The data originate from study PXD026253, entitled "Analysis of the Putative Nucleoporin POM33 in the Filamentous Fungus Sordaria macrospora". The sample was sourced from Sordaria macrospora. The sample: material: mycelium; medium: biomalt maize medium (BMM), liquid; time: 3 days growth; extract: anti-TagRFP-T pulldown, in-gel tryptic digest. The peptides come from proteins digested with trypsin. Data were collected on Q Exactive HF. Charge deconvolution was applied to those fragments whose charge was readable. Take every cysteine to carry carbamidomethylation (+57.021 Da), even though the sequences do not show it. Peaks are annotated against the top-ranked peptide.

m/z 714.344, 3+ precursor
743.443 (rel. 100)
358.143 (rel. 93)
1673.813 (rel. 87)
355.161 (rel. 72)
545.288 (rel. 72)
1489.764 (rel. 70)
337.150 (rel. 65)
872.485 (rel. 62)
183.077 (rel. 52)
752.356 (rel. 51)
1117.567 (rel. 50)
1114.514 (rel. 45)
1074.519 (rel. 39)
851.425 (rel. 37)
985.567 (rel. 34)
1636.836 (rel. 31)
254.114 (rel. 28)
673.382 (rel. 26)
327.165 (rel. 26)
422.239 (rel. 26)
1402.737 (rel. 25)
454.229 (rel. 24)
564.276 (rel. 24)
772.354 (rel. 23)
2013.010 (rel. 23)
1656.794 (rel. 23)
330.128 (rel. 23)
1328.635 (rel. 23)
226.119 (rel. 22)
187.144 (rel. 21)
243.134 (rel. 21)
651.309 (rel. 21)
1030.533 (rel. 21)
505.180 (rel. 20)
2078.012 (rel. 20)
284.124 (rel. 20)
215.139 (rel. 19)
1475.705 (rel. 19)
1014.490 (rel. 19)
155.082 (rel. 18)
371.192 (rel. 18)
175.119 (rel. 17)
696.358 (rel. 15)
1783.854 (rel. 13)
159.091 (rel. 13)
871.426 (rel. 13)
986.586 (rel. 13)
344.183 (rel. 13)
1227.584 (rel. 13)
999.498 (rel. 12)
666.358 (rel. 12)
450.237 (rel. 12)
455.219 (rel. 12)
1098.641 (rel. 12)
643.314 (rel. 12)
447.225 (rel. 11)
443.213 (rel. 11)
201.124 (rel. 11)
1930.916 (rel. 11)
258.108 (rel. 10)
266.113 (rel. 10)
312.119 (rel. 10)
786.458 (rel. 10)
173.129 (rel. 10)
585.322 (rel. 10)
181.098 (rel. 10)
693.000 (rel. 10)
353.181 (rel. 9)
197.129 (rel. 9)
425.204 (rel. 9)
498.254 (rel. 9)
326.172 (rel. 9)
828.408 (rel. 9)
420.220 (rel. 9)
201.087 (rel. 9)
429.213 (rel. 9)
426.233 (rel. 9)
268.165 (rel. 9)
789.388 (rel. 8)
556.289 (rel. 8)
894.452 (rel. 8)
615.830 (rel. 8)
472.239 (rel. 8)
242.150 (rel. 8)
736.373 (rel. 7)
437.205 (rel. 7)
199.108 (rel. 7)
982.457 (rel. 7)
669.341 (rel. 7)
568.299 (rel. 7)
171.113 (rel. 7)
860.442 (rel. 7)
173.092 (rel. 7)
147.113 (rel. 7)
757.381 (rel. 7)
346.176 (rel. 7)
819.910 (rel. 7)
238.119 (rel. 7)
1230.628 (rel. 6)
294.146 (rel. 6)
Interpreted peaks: 358.14 b3, 545.29 y4, 1489.76 y13, 1117.57 y9, 1636.84 y14, 673.38 y5, 1402.74 y12, 1030.53 y8, 505.18 b4, 175.12 y1, 1783.85 y15, 666.36 y11++, 1930.92 y16, 786.46 y6, 615.83 y10++, 736.37 y13-H2O++, 294.15 b3-CH4SO
Shortlist:
#1 [Gln->pyro-Glu]-QVM[Oxidation]M[Oxidation]FSATLSDEIKPICR 99%
Modified residues: cyclisation to pyroglutamate on the N-terminus, oxidation on M3 and oxidation on M4
Elemental formula: C91H149N23O30S3
Monoisotopic mass: 2140.0003 Da
Intensity explained: 24%
Bond coverage: 13 of 17
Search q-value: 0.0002
From protein: ATP-dependent RNA helicase SUB2 (SMACR_05233, A0A8S8ZT97)
Neutral mass: 2140.010 Da
Order not shown by the fragments: Q1-V2, D11-E12, P15-C17